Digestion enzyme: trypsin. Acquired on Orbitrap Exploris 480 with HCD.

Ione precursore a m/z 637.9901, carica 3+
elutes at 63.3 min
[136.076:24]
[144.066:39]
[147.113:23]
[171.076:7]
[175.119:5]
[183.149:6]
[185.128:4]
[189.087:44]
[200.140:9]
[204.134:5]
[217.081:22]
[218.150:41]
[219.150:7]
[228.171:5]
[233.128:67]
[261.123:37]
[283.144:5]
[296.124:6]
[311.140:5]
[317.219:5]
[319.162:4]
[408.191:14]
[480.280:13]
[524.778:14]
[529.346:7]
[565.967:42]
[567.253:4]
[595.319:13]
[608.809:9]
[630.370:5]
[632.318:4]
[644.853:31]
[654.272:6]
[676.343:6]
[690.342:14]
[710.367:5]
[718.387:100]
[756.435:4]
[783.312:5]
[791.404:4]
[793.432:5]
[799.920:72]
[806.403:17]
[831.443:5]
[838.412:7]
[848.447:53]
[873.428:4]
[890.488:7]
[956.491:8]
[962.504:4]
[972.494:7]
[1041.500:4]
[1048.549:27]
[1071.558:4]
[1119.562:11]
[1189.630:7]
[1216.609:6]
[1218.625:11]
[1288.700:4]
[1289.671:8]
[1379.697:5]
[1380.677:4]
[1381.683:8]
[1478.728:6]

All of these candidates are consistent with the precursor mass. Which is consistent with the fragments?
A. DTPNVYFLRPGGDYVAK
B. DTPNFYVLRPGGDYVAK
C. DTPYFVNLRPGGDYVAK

C, that is, DTPYFVNLRPGGDYVAK. How many b and y ions match? 10 for A, 10 for B and 13 for C.

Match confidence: firm, 99%
Peaks accounted for: 136.076 = Imm-Y, 147.113 = y(1), 189.087 = a(2), 200.140 = y(2)-H2O, 217.081 = b(2), 218.150 = y(2), 233.128 = int. PY-CO, 261.123 = int. PY, 283.144 = int. YF-CO, 296.124 = b(3)-H2O, 311.140 = int. YF, 317.219 = y(3), 408.191 = int. PYF, 480.280 = y(4), 565.967 = y(15)+++, 632.318 = precursor-NH3+++, 644.853 = y(12)++, 718.387 = y(13)++, 791.404 = y(14)-NH3++, 799.920 = y(14)++, 806.403 = y(8), 848.447 = y(15)++, 962.504 = y(9), 1189.630 = y(11), 1288.700 = y(12)